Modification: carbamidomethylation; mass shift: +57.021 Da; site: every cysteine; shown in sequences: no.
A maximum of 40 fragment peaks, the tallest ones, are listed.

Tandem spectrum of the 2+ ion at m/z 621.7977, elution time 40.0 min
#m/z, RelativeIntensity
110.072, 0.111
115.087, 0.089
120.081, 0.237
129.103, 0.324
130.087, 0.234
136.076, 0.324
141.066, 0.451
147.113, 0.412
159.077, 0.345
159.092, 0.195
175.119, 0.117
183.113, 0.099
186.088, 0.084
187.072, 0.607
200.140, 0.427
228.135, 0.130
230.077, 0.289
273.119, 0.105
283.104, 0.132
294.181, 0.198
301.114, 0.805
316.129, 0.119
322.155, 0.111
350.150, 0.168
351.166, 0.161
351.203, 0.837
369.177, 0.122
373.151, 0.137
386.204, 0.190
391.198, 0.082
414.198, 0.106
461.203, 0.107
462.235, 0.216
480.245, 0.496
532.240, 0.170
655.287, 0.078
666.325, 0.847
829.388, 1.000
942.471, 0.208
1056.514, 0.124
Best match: ADNLYWEGFK [almost certain]
Elemental formula: C59H79N13O17
Theoretical neutral mass: 1241.5717 Da
Error: +7.4 ppm
Share of listed intensity explained: 86%
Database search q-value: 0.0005
Observed mass: 1241.581 Da
Stretches of unproven order: A1-D2
Identified fragments: imm F at 120.081 | y1-H2O at 129.103 | y1-NH3 at 130.087 | imm Y at 136.076 | y1 at 147.113 | a2 at 159.077 | imm W at 159.092 | b2 at 187.072 | int. NL-CO at 200.140 | int. NL at 228.135 | int. DN at 230.077 | a3 at 273.119 | b3-H2O at 283.104 | y2 at 294.181 | b3 at 301.114 | int. WE at 316.129 | int. YW-CO at 322.155 | int. YW at 350.150 | y3 at 351.203 | int. WEG at 373.151 | a4 at 386.204 | int. NLY at 391.198 | b4 at 414.198 | y4-H2O at 462.235 | y4 at 480.245 | y5 at 666.325 | y6 at 829.388 | y7 at 942.471 | y8 at 1056.514

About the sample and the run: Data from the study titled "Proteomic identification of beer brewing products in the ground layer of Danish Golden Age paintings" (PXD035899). Conditions of this sample: material: painting ground layer (canvas). Digest: trypsin. For these measurements the instrument was Q Exactive HF and fragmentation was done by HCD.